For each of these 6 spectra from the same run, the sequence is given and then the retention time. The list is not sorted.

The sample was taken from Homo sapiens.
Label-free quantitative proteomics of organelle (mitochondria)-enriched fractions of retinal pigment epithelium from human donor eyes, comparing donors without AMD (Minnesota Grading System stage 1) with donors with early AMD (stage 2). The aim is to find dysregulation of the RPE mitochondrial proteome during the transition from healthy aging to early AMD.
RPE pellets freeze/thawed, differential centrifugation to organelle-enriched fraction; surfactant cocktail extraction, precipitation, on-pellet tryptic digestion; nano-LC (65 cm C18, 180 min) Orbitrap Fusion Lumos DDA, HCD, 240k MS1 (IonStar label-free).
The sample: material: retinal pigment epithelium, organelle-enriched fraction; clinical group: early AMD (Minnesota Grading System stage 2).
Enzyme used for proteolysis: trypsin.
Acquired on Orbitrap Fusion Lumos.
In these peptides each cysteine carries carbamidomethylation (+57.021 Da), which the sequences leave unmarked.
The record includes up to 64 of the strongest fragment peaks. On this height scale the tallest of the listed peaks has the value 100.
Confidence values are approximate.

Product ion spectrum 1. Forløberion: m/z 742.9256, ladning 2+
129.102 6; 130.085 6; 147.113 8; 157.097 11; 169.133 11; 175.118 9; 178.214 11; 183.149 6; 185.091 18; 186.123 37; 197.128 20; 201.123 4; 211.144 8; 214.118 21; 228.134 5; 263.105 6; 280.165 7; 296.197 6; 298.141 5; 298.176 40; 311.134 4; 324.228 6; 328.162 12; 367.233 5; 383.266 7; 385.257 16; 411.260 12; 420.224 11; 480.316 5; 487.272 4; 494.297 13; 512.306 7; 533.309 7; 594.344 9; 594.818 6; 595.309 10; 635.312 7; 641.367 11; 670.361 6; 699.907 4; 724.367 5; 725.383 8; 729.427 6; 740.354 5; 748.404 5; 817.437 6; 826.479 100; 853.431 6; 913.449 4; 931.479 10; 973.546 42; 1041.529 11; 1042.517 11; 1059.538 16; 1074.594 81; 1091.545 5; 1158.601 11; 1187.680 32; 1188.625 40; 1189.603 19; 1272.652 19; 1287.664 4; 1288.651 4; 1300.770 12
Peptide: SPLLTFPSKEPLR - 0.99
What each peak is:
| m/z | ion |
|---|---|
| 175.118 | y1 |
| 385.257 | y3 |
| 729.427 | y6 |
| 826.479 | y7 |
| 973.546 | y8 |
| 487.272 | y8^2+ |
| 1074.594 | y9 |
| 1187.680 | y10 |
| 594.344 | y10^2+ |
| 1300.770 | y11 |
| 185.091 | b2 |
| 298.176 | b3 |
| 411.260 | b4 |
| 512.306 | b5 |
| 280.165 | b3-H2O |
| 494.297 | b5-H2O |
| 641.367 | b6-H2O |
| 157.097 | a2 |
| 383.266 | a4 |
| 183.149 | int PL-CO |
| 211.144 | int PL |
| 324.228 | int PLL |
Likely interfering peptide: NVNVQNFHISWK/2 at m/z 743.38, with y1 147.113, b2 214.118, b3 328.162, y3 420.224, y4 533.309, y6 817.437, y7 931.479, y8 1059.538, y9 1158.601, y10 1272.652
tR = 71.9 min

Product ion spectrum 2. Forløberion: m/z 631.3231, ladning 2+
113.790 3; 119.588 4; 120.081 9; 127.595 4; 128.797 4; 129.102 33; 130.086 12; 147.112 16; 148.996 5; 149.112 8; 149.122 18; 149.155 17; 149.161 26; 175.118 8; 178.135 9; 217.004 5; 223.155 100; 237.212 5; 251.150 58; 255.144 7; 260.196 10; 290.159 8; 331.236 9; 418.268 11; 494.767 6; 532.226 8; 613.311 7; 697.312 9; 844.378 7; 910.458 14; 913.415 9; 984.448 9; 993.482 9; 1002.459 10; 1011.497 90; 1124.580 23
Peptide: HITSEEFSALK - 0.99
What each peak is:
| m/z | ion |
|---|---|
| 147.112 | y1 |
| 260.196 | y2 |
| 331.236 | y3 |
| 418.268 | y4 |
| 910.458 | y8 |
| 1011.497 | y9 |
| 1124.580 | y10 |
| 251.150 | b2 |
| 697.312 | b6 |
| 844.378 | b7 |
| 1002.459 | b9 |
| 129.102 | y1-H2O |
| 130.086 | y1-NH3 |
| 993.482 | y9-H2O |
| 913.415 | b8-H2O |
| 984.448 | b9-H2O |
| 223.155 | a2 |
| 120.081 | Imm-F |
tR = 39.3 min

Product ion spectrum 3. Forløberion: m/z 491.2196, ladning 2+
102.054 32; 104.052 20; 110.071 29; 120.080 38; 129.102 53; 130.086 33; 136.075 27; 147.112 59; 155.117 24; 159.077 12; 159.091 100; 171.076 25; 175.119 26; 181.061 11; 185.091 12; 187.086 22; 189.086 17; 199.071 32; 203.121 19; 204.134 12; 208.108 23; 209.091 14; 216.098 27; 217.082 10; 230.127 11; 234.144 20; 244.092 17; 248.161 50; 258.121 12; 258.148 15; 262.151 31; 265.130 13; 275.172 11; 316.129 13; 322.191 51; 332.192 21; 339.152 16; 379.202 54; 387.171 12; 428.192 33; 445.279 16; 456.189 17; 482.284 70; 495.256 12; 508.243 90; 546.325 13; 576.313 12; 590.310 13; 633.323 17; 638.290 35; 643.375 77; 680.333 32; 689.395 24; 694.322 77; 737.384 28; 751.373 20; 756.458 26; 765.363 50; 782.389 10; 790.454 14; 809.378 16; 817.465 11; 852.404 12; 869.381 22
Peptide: ESAWEMTK - 0.99
What each peak is:
| m/z | ion |
|---|---|
| 147.112 | y1 |
| 248.161 | y2 |
| 379.202 | y3 |
| 508.243 | y4 |
| 694.322 | y5 |
| 765.363 | y6 |
| 217.082 | b2 |
| 129.102 | y1-H2O |
| 130.086 | y1-NH3 |
| 339.152 | y5-NH3^2+ |
| 199.071 | b2-H2O |
| 456.189 | b4-H2O |
| 102.054 | a1 |
| 189.086 | a2 |
| 104.052 | Imm-M |
| 159.091 | Imm-W |
tR = 35.4 min

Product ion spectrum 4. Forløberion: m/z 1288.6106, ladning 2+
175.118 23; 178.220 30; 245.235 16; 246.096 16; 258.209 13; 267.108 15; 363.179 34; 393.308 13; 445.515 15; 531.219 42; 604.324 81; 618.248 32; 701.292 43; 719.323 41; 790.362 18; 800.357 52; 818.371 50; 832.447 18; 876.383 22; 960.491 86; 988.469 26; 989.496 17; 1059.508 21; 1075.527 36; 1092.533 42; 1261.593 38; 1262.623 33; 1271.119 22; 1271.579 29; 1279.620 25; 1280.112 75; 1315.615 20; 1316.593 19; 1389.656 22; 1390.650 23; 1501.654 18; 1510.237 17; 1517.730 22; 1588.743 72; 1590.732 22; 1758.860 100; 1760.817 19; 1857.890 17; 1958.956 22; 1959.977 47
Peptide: YTEHSTVGLAQQWDQLDQLGMR - 0.99
What each peak is:
| m/z | ion |
|---|---|
| 175.118 | y1 |
| 363.179 | y3 |
| 604.324 | y5 |
| 832.447 | y7 |
| 960.491 | y8 |
| 1075.527 | y9 |
| 1261.593 | y10 |
| 1389.656 | y11 |
| 1517.730 | y12 |
| 1588.743 | y13 |
| 1758.860 | y15 |
| 1958.956 | y17 |
| 531.219 | b4 |
| 618.248 | b5 |
| 818.371 | b7 |
| 988.469 | b9 |
| 1059.508 | b10 |
| 1315.615 | b12 |
| 1857.890 | b16 |
| 701.292 | b6-H2O |
| 800.357 | b7-H2O |
| 1279.620 | parent-H2O^2+ |
| 1280.112 | parent-NH3^2+ |
| 267.108 | int EH |
| 1390.650 | y11 isotope |
tR = 103.4 min

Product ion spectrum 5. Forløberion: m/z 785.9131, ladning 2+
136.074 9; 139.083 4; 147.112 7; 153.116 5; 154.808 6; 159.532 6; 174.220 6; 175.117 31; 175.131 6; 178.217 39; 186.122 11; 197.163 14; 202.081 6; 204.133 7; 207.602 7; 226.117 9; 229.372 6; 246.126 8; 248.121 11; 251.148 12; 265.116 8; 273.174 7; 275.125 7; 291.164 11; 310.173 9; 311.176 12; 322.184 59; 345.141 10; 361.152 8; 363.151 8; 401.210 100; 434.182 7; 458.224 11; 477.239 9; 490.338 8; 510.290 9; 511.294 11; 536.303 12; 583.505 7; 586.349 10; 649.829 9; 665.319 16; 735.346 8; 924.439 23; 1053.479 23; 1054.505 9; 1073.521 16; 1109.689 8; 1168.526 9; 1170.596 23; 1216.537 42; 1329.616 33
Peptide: KILYEGTHLDPER - 0.99
What each peak is:
| m/z | ion |
|---|---|
| 175.117 | y1 |
| 401.210 | y3 |
| 924.439 | y8 |
| 1053.479 | y9 |
| 1216.537 | y10 |
| 1329.616 | y11 |
| 665.319 | y11^2+ |
| 1170.596 | b10 |
| 136.074 | Imm-Y |
tR = 33.5 min

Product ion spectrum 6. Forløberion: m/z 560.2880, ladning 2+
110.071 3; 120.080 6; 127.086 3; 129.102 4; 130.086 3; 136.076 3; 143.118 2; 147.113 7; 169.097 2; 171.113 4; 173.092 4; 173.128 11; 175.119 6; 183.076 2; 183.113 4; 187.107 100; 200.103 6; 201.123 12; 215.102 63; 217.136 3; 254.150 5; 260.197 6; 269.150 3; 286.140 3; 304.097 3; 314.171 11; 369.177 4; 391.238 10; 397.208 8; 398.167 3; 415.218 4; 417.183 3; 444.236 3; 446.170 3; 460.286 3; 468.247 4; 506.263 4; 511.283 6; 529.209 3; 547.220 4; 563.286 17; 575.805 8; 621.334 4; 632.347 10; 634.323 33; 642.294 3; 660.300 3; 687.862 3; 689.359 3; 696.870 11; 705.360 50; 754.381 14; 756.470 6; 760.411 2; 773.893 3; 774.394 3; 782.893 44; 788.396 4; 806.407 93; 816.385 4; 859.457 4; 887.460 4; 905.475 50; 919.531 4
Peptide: DVVTAAGDMLK - 0.99
What each peak is:
| m/z | ion |
|---|---|
| 147.113 | y1 |
| 260.197 | y2 |
| 391.238 | y3 |
| 506.263 | y4 |
| 563.286 | y5 |
| 634.323 | y6 |
| 705.360 | y7 |
| 806.407 | y8 |
| 905.475 | y9 |
| 215.102 | b2 |
| 314.171 | b3 |
| 415.218 | b4 |
| 129.102 | y1-H2O |
| 130.086 | y1-NH3 |
| 788.396 | y8-H2O |
| 887.460 | y9-H2O |
| 444.236 | y9-H2O^2+ |
| 397.208 | b4-H2O |
| 468.247 | b5-H2O |
| 187.107 | a2 |
| 173.092 | int TA |
| 173.128 | int VT-CO |
| 183.113 | int VT-H2O |
| 200.103 | int AAG |
| 201.123 | int VT |
| 304.097 | int GDM |
| 417.183 | int GDML |
tR = 76.6 min